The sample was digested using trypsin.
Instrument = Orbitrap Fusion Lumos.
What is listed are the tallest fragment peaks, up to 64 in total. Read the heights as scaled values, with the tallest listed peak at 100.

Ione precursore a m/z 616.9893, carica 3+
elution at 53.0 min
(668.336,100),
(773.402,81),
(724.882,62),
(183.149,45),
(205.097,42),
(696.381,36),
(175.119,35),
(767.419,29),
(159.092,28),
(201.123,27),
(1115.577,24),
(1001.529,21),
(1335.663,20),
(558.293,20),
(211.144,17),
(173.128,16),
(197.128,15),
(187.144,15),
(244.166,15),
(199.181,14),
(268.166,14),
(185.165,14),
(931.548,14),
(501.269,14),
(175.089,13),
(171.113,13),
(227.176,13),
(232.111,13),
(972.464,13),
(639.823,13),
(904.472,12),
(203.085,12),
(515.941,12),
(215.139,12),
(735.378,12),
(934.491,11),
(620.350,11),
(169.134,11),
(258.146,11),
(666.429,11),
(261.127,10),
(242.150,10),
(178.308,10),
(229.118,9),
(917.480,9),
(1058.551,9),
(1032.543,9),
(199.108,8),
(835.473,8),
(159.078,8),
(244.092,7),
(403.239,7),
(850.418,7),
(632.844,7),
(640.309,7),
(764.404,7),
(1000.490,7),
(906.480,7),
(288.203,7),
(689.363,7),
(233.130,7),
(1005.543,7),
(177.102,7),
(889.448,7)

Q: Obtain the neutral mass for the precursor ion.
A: The value is 1847.946 Da, the product of (m/z − 1.00728) and 3.

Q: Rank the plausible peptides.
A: FGVPLGYGGPHAGFFAVR
Confidence: 99%
Other candidates: none

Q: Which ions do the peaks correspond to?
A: 175.119 (y1+) | 696.381 (y6+) | 767.419 (y7+) | 904.472 (y8+) | 1001.529 (y9+) | 501.269 (y9++) | 1058.551 (y10+) | 1115.577 (y11+) | 558.293 (y11++) | 639.823 (y12++) | 1335.663 (y13+) | 668.336 (y13++) | 724.882 (y14++) | 773.402 (y15++) | 205.097 (b2+) | 177.102 (a2+) | 169.134 (int. VP-CO) | 171.113 (int. LG) | 183.149 (int. PL-CO) | 197.128 (int. VP) | 211.144 (int. PL) | 268.166 (int. PLG)

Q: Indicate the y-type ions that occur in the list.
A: y1, y6, y7, y8, y9, y10, y11, y12, y13, y14 and y15.

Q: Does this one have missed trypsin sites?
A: None.

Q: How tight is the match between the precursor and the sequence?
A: By calculation the m/z is 616.9897, which means an error of -0.6 ppm.

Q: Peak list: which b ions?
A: b2.